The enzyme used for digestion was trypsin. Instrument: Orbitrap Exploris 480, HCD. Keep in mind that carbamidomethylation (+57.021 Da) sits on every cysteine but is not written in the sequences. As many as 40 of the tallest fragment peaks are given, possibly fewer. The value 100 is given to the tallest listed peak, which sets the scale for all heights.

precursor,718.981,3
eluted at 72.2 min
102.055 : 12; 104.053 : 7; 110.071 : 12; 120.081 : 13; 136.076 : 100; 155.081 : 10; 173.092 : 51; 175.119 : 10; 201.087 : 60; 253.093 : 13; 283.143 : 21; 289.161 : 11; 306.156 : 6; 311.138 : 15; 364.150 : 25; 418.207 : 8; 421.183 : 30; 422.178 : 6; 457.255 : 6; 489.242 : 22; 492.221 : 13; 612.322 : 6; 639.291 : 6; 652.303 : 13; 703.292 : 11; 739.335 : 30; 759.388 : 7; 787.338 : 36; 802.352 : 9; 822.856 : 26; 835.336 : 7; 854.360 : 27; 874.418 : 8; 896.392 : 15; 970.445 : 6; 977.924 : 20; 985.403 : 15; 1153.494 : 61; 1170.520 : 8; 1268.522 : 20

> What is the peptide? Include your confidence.
AEYFAPAHDPAMDSYAENR
Assignment confidence: very strong, 99%
Other possibilities: nothing close

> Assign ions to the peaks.
y1 = 175.119 | y2 = 289.161 | y3 = 418.207 | y4 = 489.242 | y5 = 652.303 | y6 = 739.335 | y7 = 854.360 | y8 = 985.403 | y10 = 1153.494 | y11 = 1268.522 | y12(2+) = 703.292 | y14(2+) = 787.338 | y15(2+) = 822.856 | y16(2+) = 896.392 | y17(2+) = 977.924 | b2 = 201.087 | b3 = 364.150 | b11 = 1170.520 | a2 = 173.092 | internal HD = 253.093 | internal YF-CO = 283.143 | internal PAH = 306.156 | internal YF = 311.138 | internal PAHD = 421.183 | Imm-E = 102.055 | Imm-M = 104.053 | Imm-H = 110.071 | Imm-F = 120.081 | Imm-Y = 136.076

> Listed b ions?
b2, b3 and b11.

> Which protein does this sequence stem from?
Spore protein YkvP/CgeB glycosyl transferase-like domain-containing protein (Q7WYR5, Rhizobium johnstonii), residues 157 to 175 (not unique: other genes encoding it, 1).

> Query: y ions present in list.
y1, y2, y3, y4, y5, y6, y7, y8, y10, y11, y12, y14, y15, y16 and y17.

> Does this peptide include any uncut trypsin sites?
None were missed.